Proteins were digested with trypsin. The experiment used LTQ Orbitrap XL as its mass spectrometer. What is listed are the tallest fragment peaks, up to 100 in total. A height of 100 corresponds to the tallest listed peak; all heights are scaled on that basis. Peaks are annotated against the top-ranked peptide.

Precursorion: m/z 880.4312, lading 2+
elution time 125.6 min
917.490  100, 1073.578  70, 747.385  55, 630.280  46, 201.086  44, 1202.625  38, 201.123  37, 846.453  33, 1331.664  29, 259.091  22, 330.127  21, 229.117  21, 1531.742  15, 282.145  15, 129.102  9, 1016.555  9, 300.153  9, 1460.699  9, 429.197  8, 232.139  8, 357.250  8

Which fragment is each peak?
y6: 747.385
y7 +V: 846.453
y8 +A: 917.490
y9 +V: 1016.555
y10 +G: 1073.578
y11 +E: 1202.625
y12 +E: 1331.664
y13 +E: 1460.699
y14 +A: 1531.742
b2 +EV: 229.117
b3 +A: 300.153
b4 +E: 429.197
y1-H2O: 129.102
b3-H2O: 282.145
a2: 201.123
int(AE): 201.086
int(EE): 259.091
int(AEE): 330.127

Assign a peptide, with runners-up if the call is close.
EVAEEEGVAVTEQELK, very strong

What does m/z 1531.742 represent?
The ion at m/z 1531.742 is y14, corresponding to the last 14 residues (AEEEGVAVTEQELK), charge 1+.

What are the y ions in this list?
y6, y7, y8, y9, y10, y11, y12, y13 and y14.